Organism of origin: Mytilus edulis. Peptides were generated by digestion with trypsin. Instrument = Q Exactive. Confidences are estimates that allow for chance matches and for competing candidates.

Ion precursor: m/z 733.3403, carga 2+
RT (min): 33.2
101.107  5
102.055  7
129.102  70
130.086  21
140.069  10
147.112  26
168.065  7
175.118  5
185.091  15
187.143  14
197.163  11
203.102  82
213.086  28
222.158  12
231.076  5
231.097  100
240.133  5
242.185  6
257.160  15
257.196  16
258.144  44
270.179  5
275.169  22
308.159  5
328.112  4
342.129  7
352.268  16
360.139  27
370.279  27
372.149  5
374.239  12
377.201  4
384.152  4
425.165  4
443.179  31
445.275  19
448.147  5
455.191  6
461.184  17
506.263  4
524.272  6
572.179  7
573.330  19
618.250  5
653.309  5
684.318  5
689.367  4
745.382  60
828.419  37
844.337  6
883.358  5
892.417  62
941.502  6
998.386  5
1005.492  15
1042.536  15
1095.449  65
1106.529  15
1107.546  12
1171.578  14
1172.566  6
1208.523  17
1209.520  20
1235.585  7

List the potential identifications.
TEETIM[+15.9949]GDQAVQK (prob. 90%)

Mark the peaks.
101.11	K immonium
102.06	E immonium
129.10	y1-H2O
130.09	y1-NH3
147.11	y1
203.10	a2
213.09	b2-H2O
231.10	b2
257.16	y2-H2O
258.14	y2-NH3
275.17	y2
342.13	b3-H2O
360.14	b3
372.15	int(GDQA)
374.24	y3
443.18	b4-H2O
445.28	y4
448.15	int(M[+15.9949]GDQ)
461.18	b4
573.33	y5
745.38	y7
828.42	y8-CH4SO
892.42	y8
941.50	y9-CH4SO
1005.49	y9
1106.53	y10
1235.59	y11
Apparently also in the isolation window: KKLPDDDEFTEK (2+), giving b2 257.20, b3 370.28, y3 377.20, y4 524.27, y5 653.31, y7 883.36, y8 998.39, y9 1095.45, y10 1208.52